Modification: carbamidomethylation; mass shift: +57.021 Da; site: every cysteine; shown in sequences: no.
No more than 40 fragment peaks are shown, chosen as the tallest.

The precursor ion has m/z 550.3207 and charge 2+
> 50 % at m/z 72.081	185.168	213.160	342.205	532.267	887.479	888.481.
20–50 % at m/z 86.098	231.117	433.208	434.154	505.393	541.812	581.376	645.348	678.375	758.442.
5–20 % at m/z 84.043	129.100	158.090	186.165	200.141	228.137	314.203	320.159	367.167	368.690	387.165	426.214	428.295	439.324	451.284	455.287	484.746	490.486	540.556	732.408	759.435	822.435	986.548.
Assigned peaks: 433.208 -> y3, 532.267 -> y4, 645.348 -> y5, 758.442 -> y6, 887.479 -> y7, 986.548 -> y8, 213.160 -> b2, 342.205 -> b3, 455.287 -> b4, 158.090 -> y1-NH3, 185.168 -> a2, 314.203 -> a3, 541.812 -> precursor-NH3++, 72.081 -> imm V, 84.043 -> imm E-H2O, 86.098 -> imm L/I
Top hit: LVELLVEER (confidence 99%)
Modifications: none
Molecular formula: C49H86N12O16
Calculated mass: 1098.6285 Da
Matched intensity: 58%
Bond coverage: 6 of 8
Protein match: sulfate adenylyltransferase (L484_013341, W9RXT4)
Protein positions: 60-68

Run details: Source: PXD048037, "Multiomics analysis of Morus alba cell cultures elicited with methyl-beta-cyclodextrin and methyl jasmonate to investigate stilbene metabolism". Derived from Morus alba. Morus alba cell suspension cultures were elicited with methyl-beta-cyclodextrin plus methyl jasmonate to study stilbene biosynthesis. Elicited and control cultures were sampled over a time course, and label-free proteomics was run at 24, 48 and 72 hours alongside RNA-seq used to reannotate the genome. Recorded for this sample: material: suspension culture cells; extract: total protein, phenol extraction, tryptic digest. Protein cleavage by trypsin. The instrument in this experiment was 6550 iFunnel Q-TOF LC/MS; ions were fragmented by CID.